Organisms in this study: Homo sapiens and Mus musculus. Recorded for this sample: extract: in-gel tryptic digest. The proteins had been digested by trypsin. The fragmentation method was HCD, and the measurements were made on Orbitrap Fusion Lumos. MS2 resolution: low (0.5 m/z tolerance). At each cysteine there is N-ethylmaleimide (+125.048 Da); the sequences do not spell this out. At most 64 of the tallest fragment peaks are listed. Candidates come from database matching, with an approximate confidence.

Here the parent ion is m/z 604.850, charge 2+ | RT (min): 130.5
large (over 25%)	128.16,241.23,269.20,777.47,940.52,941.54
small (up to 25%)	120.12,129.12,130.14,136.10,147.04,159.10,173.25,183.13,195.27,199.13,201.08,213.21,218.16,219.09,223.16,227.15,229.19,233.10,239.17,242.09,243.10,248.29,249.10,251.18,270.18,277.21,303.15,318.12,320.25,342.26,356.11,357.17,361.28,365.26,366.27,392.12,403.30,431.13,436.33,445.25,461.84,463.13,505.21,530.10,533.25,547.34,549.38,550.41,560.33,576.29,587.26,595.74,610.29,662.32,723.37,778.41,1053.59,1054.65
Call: (ac)-ILYDILAFAK
Estimated probability: 0.75
Also possible: nothing close
Precursor neutral mass: 1207.685 Da
Fragment annotation: 128.16 is a1+, 241.23 is a2+, 940.52 is y8+, 941.54 is y8+ iso1, 777.47 is y7+, 269.20 is b2+, 120.12 is imm. F, 1053.59 is y9+, 549.38 is y5+, 365.26 is y3+, 436.33 is y4+, 662.32 is y6+, 778.41 is y7+ iso1, 147.04 is y1+, 136.10 is imm. Y, 1054.65 is y9+ iso1, 547.34 is b4+, 550.41 is y5+ iso1, 251.18 is b2-H2O+, 218.16 is y2+, 201.08 is y2-NH3+